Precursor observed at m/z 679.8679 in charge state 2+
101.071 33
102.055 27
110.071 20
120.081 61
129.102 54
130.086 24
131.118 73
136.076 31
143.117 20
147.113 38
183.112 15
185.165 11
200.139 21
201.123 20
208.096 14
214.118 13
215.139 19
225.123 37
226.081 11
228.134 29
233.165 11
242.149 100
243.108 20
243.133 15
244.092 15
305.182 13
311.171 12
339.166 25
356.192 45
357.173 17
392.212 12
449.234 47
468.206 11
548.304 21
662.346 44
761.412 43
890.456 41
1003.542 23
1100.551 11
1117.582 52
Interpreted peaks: 147.113 = y1 +K; 305.182 = y3 +SA; 392.212 = y4 +S; 449.234 = y5 +G; 548.304 = y6 +V; 662.346 = y7 +N; 761.412 = y8 +V; 890.456 = y9 +E; 1003.542 = y10 +L; 1117.582 = y11 +N; 242.149 = b2 +IQ; 356.192 = b3 +N; 129.102 = y1-18; 130.086 = y1-17; 200.139 = y2-18; 201.123 = y2-17; 1100.551 = y11-17; 225.123 = b2-17; 339.166 = b3-17; 214.118 = internal-VN; 215.139 = internal-LE-28; 228.134 = internal-NL; 243.108 = internal-QN; 243.133 = internal-LE; 101.071 = imm. Q; 102.055 = imm. E
Leading candidate: IQNLEVNVGSSAK, confident, 99%
PTMs: none; Formula: C57H99N17O21; Bonds covered: 10 of 12; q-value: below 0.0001; Protein match: Titin isoform X1 (ttn.2, A0AC58GHF7); Residues: 4558-4570; Taxon: Danio rerio; Residues the ladder does not order: I1-Q2, S11-A12

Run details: Organism of origin: Danio rerio. Recorded for this sample: material: whole larvae; time: 6 days post fertilization. Proteolysis: trypsin. The experiment used Q Exactive as its mass spectrometer.